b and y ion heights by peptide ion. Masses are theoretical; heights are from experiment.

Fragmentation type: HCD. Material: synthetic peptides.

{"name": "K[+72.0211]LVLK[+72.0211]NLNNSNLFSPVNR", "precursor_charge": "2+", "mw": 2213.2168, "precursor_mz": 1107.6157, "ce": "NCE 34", "x": [175.119, 289.162, 314.207, 413.276, 485.283, 526.360, 572.315, 719.383, 726.476, 832.468, 946.510, 1033.542, 1147.585, 1261.628, 1374.712, 1488.755, 1688.871, 1801.956], "ab": [31, 11, 75, 100, 67, 18, 53, 24, 7, 8, 14, 16, 24, 42, 27, 59, 30, 21], "ann": ["y1", "y2", "b2", "b3", "y4", "b4", "y5", "y6", "b5", "y7", "y8", "y9", "y10", "y11", "y12", "y13", "y14", "y15"]}

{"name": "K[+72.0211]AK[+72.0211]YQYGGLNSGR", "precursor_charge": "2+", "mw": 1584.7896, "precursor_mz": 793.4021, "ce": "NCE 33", "x": [175.119, 232.140, 272.160, 319.172, 433.215, 472.277, 492.245, 546.299, 603.321, 635.340, 660.342, 763.398, 823.406, 951.464, 1040.505, 1114.528, 1314.644, 1385.681], "ab": [7, 5, 26, 9, 10, 97, 9, 5, 10, 7, 54, 3, 72, 68, 2, 100, 55, 27], "ann": ["y1", "y2", "b2", "y3", "y4", "b3", "b7++", "y5", "y6", "b4", "y7", "b5", "y8", "y9", "b8", "y10", "y11", "y12"]}

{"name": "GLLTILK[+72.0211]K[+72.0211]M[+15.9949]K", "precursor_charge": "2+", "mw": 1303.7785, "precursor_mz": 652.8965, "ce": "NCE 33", "x": [147.113, 171.113, 284.197, 294.148, 385.245, 404.236, 460.778, 494.264, 694.380, 807.464, 920.549, 1021.596, 1134.680], "ab": [43, 46, 23, 25, 23, 5, 8, 50, 59, 100, 44, 52, 12], "ann": ["y1", "b2", "b3", "y2", "b4", "y5++", "y6++", "y3", "y4", "y5", "y6", "y7", "y8"]}

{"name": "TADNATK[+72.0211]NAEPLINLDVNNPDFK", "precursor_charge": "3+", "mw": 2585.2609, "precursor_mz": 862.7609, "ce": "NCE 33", "x": [147.113, 173.092, 288.119, 294.181, 402.162, 409.208, 444.707, 473.199, 480.225, 506.261, 544.746, 574.247, 593.273, 620.304, 734.347, 749.899, 774.363, 833.415, 888.406, 948.442, 959.443, 1061.526, 1088.485, 1175.569, 1288.653, 1298.622, 1401.737, 1498.790], "ab": [16, 16, 8, 46, 9, 10, 5, 29, 11, 96, 5, 7, 13, 29, 56, 7, 19, 44, 14, 100, 29, 35, 48, 89, 28, 16, 3, 23], "ann": ["y1", "b2", "b3", "y2", "b4", "y3", "b8++", "b5", "b9++", "y4", "b10++", "b6", "b11++", "y5", "y6", "y13++", "b7", "y7", "b8", "y8", "b9", "y9", "b10", "y10", "y11", "b12", "y12", "y13"]}

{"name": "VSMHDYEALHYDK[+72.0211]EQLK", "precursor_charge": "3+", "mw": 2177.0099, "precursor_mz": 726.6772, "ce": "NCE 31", "x": [147.113, 187.108, 260.197, 318.148, 388.255, 455.207, 467.192, 517.298, 566.785, 570.234, 592.264, 673.795, 717.414, 723.367, 731.309, 733.297, 804.899, 831.367, 832.441, 862.412, 895.888, 930.942, 933.377, 959.917, 995.504, 1016.459, 1039.978, 1046.461, 1132.563, 1183.520, 1245.647, 1316.684], "ab": [100, 18, 16, 20, 23, 38, 5, 3, 49, 10, 26, 6, 50, 6, 10, 24, 6, 53, 23, 64, 21, 58, 18, 15, 59, 10, 7, 44, 18, 3, 18, 2], "ann": ["y1", "b2", "y2", "b3", "y3", "b4", "b8++", "y4", "y8++", "b5", "b10++", "b11++", "y5", "y11++", "b12++", "b6", "y12++", "b13++", "y6", "y13++", "b14++", "y14++", "b8", "b15++", "y7", "b16++", "y16++", "b9", "y8", "b10", "y9", "y10"]}

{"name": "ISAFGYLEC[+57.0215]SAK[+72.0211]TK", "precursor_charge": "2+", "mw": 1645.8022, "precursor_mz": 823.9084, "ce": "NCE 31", "x": [147.113, 201.123, 248.160, 272.160, 419.229, 448.277, 476.250, 504.755, 519.314, 606.346, 639.314, 700.332, 752.398, 1228.588, 1399.656, 1500.704], "ab": [30, 79, 50, 100, 9, 90, 15, 15, 40, 72, 17, 1, 4, 67, 1, 2], "ann": ["y1", "b2", "y2", "b3", "b4", "y3", "b5", "y8++", "y4", "y5", "b6", "b12++", "b7", "y10", "b12", "b13"]}

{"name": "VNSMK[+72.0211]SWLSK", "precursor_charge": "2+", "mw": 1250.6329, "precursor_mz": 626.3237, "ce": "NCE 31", "x": [147.113, 214.119, 234.145, 301.151, 347.229, 553.271, 576.790, 620.340, 632.307, 719.339, 820.456, 951.497, 1038.529, 1152.572], "ab": [86, 41, 43, 16, 100, 1, 4, 39, 4, 2, 25, 46, 44, 14], "ann": ["y1", "b2", "y2", "b3", "y3", "b9++", "y9++", "y5", "b5", "b6", "y6", "y7", "y8", "y9"]}

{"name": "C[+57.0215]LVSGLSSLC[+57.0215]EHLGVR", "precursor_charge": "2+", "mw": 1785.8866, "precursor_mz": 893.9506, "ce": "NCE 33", "x": [175.119, 274.122, 331.209, 373.190, 444.293, 581.352, 707.859, 710.394, 870.425, 983.509, 1070.541, 1157.573, 1270.657, 1327.679, 1414.711, 1513.779], "ab": [43, 100, 19, 42, 10, 19, 17, 11, 19, 15, 33, 91, 22, 45, 92, 30], "ann": ["y1", "b2", "y3", "b3", "y4", "y5", "y13++", "y6", "y7", "y8", "y9", "y10", "y11", "y12", "y13", "y14"]}

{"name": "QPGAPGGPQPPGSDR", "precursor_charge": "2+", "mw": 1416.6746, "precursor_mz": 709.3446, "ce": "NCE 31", "x": [175.119, 226.119, 283.140, 290.146, 354.177, 377.178, 427.212, 434.199, 451.230, 455.723, 484.233, 508.251, 531.252, 532.760, 568.278, 596.789, 628.305, 645.315, 662.326, 756.363, 790.384, 853.416, 910.438, 967.459, 1064.512, 1135.549, 1192.571, 1243.570, 1289.623], "ab": [33, 18, 8, 5, 9, 3, 5, 6, 1, 1, 2, 2, 16, 77, 4, 2, 97, 22, 3, 3, 4, 24, 18, 19, 100, 2, 22, 1, 1], "ann": ["y1", "b2", "b3", "y2", "b4", "y3", "y8++", "y4", "b5", "y9++", "y10++", "b6", "y5", "y11++", "y12++", "y13++", "y6", "y14++", "b8", "y7", "b9", "y8", "y9", "y10", "y11", "y12", "y13", "b14", "y14"]}

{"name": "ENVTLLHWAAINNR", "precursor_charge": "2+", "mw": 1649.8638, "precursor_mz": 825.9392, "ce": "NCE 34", "x": [175.119, 244.093, 289.162, 491.254, 587.326, 658.363, 738.883, 844.442, 981.501, 1094.585, 1135.589, 1207.669, 1308.717], "ab": [82, 48, 8, 18, 17, 26, 14, 81, 100, 44, 13, 12, 23], "ann": ["y1", "b2", "y2", "y8++", "y5", "y6", "b13++", "y7", "y8", "y9", "b10", "y10", "y11"]}

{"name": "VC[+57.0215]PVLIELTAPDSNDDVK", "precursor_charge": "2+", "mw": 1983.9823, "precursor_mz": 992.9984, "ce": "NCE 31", "x": [147.113, 246.181, 260.106, 357.159, 361.208, 456.228, 569.312, 590.278, 652.304, 677.310, 682.396, 811.438, 863.449, 889.390, 960.427, 1025.570, 1061.475, 1174.559, 1303.601, 1416.685, 1529.769, 1628.838, 1838.884], "ab": [100, 9, 47, 24, 2, 79, 16, 3, 1, 25, 14, 8, 2, 67, 47, 3, 27, 21, 41, 19, 21, 2, 1], "ann": ["y1", "y2", "b2", "b3", "y3", "b4", "b5", "y5", "y12++", "y6", "b6", "b7", "y16++", "y8", "y9", "b9", "y10", "y11", "y12", "y13", "y14", "y15", "b17"]}

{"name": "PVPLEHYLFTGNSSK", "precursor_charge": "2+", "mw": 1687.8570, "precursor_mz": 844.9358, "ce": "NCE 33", "x": [147.113, 197.128, 234.145, 294.181, 321.177, 492.241, 536.308, 577.285, 593.289, 641.807, 698.349, 740.357, 746.875, 796.409, 836.430, 853.441, 949.514, 1016.505, 1153.564, 1282.606, 1492.743], "ab": [21, 30, 17, 8, 11, 15, 6, 14, 20, 6, 5, 29, 100, 7, 8, 34, 13, 54, 38, 25, 28], "ann": ["y1", "b2", "y2", "b3", "y3", "y5", "b5", "y10++", "y6", "y11++", "y12++", "y7", "y13++", "y14++", "b7", "y8", "b8", "y9", "y10", "y11", "y13"]}